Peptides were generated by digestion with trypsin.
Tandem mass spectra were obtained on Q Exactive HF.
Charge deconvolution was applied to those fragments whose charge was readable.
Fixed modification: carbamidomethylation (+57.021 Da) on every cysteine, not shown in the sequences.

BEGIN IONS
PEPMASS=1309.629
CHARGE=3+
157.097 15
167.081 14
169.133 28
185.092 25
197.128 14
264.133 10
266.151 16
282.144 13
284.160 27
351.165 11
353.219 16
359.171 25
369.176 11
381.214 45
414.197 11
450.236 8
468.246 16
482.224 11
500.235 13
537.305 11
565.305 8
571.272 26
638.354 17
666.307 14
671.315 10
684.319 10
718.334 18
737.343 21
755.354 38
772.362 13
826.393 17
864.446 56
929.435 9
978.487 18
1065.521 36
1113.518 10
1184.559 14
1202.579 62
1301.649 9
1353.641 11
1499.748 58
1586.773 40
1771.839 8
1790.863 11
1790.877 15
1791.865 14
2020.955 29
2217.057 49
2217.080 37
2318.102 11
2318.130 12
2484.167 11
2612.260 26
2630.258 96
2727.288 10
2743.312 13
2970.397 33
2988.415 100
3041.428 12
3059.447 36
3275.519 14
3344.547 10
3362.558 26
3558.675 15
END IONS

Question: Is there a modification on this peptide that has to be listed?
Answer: The answer is yes: acetylation on the N-terminus.

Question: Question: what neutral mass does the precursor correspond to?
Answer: The value is 3925.865 Da, the product of (m/z − 1.00728) and 3.

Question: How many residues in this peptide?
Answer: Its length is 37 residues.

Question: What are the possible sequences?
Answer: [Acetyl]-AAPSPVSSEAPFNPSQTPVTEGFSPTVHSNPETFKDK, probability 98%

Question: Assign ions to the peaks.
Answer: 537.305 [y4]; 638.354 [y5]; 864.446 [y7]; 978.487 [y8]; 1065.521 [y9]; 1202.579 [y10]; 1301.649 [y11]; 1499.748 [y13]; 1586.773 [y14]; 1790.877 [y16]; 2020.955 [y18]; 2217.080 [y20]; 2318.130 [y21]; 2630.258 [y24]; 2988.415 [y27]; 3059.447 [y28]; 3275.519 [y30]; 3362.558 [y31]; 3558.675 [y33]; 185.092 [b2]; 282.144 [b3]; 369.176 [b4]; 565.305 [b6]; 1184.559 [y10-H2O]; 2612.260 [y24-H2O]; 2727.288 [y25-NH3]; 2970.397 [y27-H2O]; 3041.428 [y28-H2O]; 3344.547 [y31-H2O]; 167.081 [b2-H2O]; 264.133 [b3-H2O]; 351.165 [b4-H2O]; 157.097 [a2]; 169.133 [internal PV-CO]; 197.128 [internal PV]; 266.151 [internal SPV-H2O]; 284.160 [internal SPV]; 359.171 [internal PFN]; 381.214 [internal PSPV]; 414.197 [internal PSQT]; 468.246 [internal PSPVS]; 500.235 [internal PVSSE]; 571.272 [internal PVSSEA]; 671.315 [internal PFNPSQ]; 1791.865 [y16 iso1]

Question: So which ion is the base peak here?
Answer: That peak, m/z 2988.415, is y27: the last 27 residues (PFNPSQTPVTEGFSPTVHSNPETFKDK), charge 1+.

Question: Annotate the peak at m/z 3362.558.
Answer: The signal at m/z 3362.558 is annotated y31: the last 31 residues (SSEAPFNPSQTPVTEGFSPTVHSNPETFKDK), charge 1+.

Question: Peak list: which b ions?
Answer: b2, b3, b4 and b6.